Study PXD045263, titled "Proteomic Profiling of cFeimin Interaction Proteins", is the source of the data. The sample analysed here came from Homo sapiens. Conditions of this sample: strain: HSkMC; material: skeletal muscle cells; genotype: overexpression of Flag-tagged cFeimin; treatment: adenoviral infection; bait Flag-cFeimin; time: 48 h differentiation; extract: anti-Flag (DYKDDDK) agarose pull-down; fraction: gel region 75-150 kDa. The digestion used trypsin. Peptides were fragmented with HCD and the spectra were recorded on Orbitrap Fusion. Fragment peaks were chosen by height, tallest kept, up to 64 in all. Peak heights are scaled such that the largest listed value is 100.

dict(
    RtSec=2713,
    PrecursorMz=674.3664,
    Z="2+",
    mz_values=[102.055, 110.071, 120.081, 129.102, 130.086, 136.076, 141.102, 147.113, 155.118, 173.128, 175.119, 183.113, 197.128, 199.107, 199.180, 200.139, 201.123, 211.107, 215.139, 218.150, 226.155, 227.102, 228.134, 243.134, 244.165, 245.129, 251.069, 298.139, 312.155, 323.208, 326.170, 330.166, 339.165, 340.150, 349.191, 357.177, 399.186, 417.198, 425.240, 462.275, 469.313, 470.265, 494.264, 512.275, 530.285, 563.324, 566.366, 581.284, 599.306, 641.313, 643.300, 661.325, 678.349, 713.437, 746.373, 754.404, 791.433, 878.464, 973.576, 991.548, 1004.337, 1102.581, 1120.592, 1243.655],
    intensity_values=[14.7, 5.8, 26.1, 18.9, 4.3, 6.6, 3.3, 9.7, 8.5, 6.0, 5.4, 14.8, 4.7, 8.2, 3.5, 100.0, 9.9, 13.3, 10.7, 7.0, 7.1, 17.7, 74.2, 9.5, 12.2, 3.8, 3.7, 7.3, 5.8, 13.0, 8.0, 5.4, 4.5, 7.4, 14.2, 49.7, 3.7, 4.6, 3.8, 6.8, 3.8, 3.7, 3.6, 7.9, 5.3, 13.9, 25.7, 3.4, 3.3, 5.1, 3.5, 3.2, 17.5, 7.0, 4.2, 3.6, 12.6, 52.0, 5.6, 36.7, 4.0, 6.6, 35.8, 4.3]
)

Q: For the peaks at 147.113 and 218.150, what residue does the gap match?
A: The gap equals 71.037 and corresponds to alanine (A), which has a residue mass of 71.037.

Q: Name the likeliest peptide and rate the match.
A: NLEISIDTLMAK, 0.99

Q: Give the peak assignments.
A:
* 102.055 = imm(E)
* 129.102 = y1-H2O
* 130.086 = y1-NH3
* 147.113 = y1
* 197.128 = int(TL-H2O)
* 200.139 = a2
* 201.123 = y2-NH3
* 211.107 = b2-NH3
* 215.139 = int(TL)
* 218.150 = y2
* 228.134 = b2
* 243.134 = int(LE)
* 312.155 = int(EIS-H2O)
* 330.166 = int(EIS)
* 339.165 = b3-H2O
* 340.150 = b3-NH3
* 349.191 = y3
* 357.177 = b3
* 417.198 = int(SIDT)
* 462.275 = y4
* 470.265 = b4
* 563.324 = y5
* 661.325 = y6-NH3
* 678.349 = y6
* 791.433 = y7
* 878.464 = y8
* 991.548 = y9
* 1102.581 = y10-H2O
* 1120.592 = y10